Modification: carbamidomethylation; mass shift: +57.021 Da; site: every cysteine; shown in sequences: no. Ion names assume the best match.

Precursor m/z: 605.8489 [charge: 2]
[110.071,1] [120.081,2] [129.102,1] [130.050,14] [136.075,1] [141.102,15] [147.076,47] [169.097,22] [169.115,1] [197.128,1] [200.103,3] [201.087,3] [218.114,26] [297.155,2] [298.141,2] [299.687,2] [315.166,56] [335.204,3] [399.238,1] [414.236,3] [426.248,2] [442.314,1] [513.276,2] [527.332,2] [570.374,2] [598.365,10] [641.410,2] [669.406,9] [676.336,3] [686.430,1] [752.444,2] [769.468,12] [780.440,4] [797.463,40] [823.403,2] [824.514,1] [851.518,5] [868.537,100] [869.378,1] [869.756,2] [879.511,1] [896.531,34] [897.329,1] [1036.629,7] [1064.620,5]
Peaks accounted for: 130.050 [y1-17], 141.102 [internal PA-28], 147.076 [y1], 169.097 [internal PA], 197.128 [internal VP], 200.103 [y2-18], 201.087 [y2-17], 218.114 [y2], 297.155 [y3-18], 298.141 [y3-17], 299.687 [b6^2], 315.166 [y3], 335.204 [b7^2], 399.238 [b8^2], 414.236 [y4], 527.332 [b5], 570.374 [a6], 598.365 [b6], 641.410 [a7], 669.406 [b7], 769.468 [a8], 780.440 [b8-17], 797.463 [b8], 868.537 [a9], 879.511 [b9-17], 896.531 [b9], 1036.629 [a11], 1064.620 [b11]
Rank 1: RLTVGAAQVPAQ [high, 99%]
Modifications: none
Monoisotopic mass: 1209.6830 Da
Precursor error: +0.2 ppm
Explained intensity: 93%
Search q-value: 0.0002
Protein: Monocyte differentiation antigen CD14 (CD14, P08571)
Location: 93-104
Protein's organism: Homo sapiens
Termini: one end was not made by the enzyme
Residues the ladder does not order: R1-G5

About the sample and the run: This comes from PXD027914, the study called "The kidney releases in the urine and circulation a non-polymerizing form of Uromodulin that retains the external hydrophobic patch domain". The sample under study is from Homo sapiens. Sample details: material: urine; method: Orbitrap Exploris 480, FAIMS 3 compensation voltages, 180 min gradient. The sample was digested using trypsin. Method used for fragmentation: HCD.